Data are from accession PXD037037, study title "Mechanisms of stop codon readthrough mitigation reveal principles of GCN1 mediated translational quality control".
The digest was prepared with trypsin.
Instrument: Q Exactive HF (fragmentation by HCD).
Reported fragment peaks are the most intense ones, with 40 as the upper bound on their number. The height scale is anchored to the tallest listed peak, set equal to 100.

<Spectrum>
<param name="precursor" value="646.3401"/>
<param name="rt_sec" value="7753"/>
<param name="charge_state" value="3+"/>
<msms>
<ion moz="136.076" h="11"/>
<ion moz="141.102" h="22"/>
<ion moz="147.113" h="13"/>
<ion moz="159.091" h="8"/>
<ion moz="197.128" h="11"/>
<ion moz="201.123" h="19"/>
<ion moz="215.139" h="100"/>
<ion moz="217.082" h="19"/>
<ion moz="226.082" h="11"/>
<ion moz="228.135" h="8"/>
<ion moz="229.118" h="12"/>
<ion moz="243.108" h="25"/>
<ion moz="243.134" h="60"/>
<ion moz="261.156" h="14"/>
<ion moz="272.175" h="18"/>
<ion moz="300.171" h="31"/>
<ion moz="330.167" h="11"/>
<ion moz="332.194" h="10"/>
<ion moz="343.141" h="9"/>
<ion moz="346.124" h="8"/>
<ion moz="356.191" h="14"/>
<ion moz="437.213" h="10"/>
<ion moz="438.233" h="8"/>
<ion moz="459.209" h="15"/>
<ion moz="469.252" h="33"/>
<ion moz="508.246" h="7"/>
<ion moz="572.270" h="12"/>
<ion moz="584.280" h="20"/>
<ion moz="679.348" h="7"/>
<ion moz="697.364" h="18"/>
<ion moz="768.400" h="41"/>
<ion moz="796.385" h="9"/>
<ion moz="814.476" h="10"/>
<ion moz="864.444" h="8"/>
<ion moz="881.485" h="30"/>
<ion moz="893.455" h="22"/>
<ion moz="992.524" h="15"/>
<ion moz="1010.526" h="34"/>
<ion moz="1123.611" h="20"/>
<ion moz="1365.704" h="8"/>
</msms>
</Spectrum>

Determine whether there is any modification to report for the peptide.
Nope.

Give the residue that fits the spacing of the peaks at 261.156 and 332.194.
The difference is 71.038, which corresponds to alanine (A), residue mass 71.037.

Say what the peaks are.
mz,ion
147.113,y1
201.123,internal DI-CO
215.139,a2
217.082,internal TD
228.135,internal IN
229.118,internal DI
243.108,internal NQ
243.134,b2
261.156,y2
330.167,internal TDI
332.194,y3
346.124,internal ETD
356.191,internal INQ
437.213,internal ALDH
459.209,b4
469.252,y4
584.280,y5
679.348,y6-H2O
697.364,y6
768.400,y7
796.385,b7-H2O
881.485,y8
992.524,y9-H2O
1010.526,y9
1123.611,y10
1365.704,y12

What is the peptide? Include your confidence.
1) LETDINQLEIALDHANK, firm

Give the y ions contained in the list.
y1, y2, y3, y4, y5, y6, y7, y8, y9, y10 and y12.

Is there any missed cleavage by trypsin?
None were missed.

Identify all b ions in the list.
b2 and b4.